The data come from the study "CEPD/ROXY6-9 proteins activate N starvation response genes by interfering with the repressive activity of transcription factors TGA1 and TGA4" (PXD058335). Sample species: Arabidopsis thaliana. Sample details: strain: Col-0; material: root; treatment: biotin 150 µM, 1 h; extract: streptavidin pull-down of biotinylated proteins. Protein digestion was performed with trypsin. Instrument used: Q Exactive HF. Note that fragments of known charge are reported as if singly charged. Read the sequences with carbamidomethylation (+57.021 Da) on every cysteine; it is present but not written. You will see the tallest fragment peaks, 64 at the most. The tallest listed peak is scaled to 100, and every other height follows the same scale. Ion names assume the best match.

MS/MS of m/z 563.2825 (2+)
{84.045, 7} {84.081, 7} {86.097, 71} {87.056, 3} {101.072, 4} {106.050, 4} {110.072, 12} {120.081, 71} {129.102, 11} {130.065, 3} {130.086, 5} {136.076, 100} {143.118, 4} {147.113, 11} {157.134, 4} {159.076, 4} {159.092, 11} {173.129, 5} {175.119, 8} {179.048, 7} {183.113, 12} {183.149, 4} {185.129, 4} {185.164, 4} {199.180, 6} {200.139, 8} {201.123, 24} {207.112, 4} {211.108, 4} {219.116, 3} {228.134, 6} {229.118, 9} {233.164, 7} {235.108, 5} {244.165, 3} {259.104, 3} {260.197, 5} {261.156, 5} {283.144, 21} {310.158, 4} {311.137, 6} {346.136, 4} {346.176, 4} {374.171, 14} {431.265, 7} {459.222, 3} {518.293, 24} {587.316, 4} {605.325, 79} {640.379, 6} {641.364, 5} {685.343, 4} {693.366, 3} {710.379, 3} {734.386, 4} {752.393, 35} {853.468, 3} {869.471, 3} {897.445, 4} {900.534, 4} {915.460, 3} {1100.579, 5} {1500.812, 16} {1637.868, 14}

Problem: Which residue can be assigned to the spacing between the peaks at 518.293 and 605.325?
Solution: With a residue mass of 87.032, serine (S) matches the gap of 87.032.

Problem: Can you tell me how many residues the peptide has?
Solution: The peptide is 10 residues long.

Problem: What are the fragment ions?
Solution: 84.045 [a1] | 84.081 [immonium K-NH3] | 86.097 [immonium L/I] | 87.056 [immonium N] | 101.072 [immonium Q] | 120.081 [immonium F] | 129.102 [y1-H2O] | 130.086 [y1-NH3] | 136.076 [immonium Y] | 147.113 [y1] | 183.113 [a2] | 200.139 [internal NL-CO] | 207.112 [internal FS-CO] | 211.108 [b2] | 228.134 [internal NL] | 235.108 [internal FS] | 259.104 [internal SGN] | 260.197 [y2] | 283.144 [internal YF-CO] | 311.137 [internal YF] | 346.136 [internal SSGN] | 346.176 [a3] | 374.171 [b3] | 431.265 [y4] | 518.293 [y5] | 587.316 [y6-H2O] | 605.325 [y6] | 734.386 [y7-H2O] | 752.393 [y7] | 897.445 [y8-H2O] | 915.460 [y8]

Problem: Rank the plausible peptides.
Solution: [-17.0265]-QVYFSSGNLK - secure

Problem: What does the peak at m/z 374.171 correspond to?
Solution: That's b3 at m/z 374.171, in other words the first 3 residues (QVY), charge 1+.

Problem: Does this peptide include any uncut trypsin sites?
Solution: There are none.

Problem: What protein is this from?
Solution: Mediator of RNA polymerase II transcription subunit 13 (MED13, F4I096), residues 269 to 278 (shared; other genes: 4).